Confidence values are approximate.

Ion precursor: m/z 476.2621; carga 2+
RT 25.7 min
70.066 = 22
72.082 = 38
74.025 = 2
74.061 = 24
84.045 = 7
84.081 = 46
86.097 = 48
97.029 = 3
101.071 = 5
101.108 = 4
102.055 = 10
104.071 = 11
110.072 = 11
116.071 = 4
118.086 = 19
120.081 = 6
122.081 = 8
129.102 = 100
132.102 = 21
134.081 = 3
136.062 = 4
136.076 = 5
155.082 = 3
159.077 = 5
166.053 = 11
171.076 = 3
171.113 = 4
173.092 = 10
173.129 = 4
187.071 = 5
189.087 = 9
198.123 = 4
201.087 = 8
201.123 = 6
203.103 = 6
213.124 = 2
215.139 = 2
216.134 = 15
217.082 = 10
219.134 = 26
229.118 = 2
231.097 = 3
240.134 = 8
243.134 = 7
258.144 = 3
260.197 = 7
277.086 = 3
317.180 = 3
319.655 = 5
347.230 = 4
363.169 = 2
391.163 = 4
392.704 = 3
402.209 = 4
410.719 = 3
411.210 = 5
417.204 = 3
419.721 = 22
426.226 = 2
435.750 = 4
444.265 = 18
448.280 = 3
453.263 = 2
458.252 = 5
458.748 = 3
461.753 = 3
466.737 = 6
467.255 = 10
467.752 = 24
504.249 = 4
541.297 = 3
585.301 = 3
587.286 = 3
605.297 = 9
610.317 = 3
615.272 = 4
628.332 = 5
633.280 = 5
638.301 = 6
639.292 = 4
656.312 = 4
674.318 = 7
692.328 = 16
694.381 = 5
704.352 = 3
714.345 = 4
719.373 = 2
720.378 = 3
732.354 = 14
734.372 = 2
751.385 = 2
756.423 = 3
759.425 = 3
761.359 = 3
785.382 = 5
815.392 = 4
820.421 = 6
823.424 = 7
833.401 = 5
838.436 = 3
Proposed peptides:
* KEM(+15.99)VTSKL - 99%
Chemical formula: C40H74N10O14S | Calculated monoisotopic mass: 950.5107 Da | Error: -1.1 ppm | Explained intensity: 41% | Bond coverage: 6 of 7 | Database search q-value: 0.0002
Ions assigned:
| m/z | ion |
|---|---|
| 132.102 | y1 |
| 260.197 | y2 |
| 347.230 | y3 |
| 448.280 | y4 |
| 694.381 | y6 |
| 823.424 | y7 |
| 258.144 | b2 |
| 504.249 | b4 |
| 605.297 | b5 |
| 692.328 | b6 |
| 820.421 | b7 |
| 410.719 | b7(2+) |
| 759.425 | y7-CH4SO |
| 240.134 | b2-H2O |
| 541.297 | b5-CH4SO |
| 587.286 | b5-H2O |
| 628.332 | b6-CH4SO |
| 674.318 | b6-H2O |
| 756.423 | b7-CH4SO |
| 101.108 | a1 |
| 444.265 | parent-CH4SO(2+) |
| 467.255 | parent-H2O(2+) |
| 467.752 | parent-NH3(2+) |
| 317.180 | internal TSK |
| 72.082 | imm V |
| 74.061 | imm T |
| 84.045 | imm E-H2O |
| 84.081 | imm K-NH3 |
| 86.097 | imm L/I |
| 102.055 | imm E |

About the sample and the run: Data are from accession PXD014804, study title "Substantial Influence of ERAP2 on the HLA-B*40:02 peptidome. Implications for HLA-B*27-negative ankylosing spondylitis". The biological source of the sample is Homo sapiens. The sample: strain: HMy2.C1R transfected with HLA-B*40:02; material: B lymphoblastoid cells; extract: HLA class I-bound peptides (W6/32 immunoaffinity, acid elution). The peptides were not produced by a protease digestion step. The mass spectrometer used was Q Exactive, with HCD as the fragmentation method.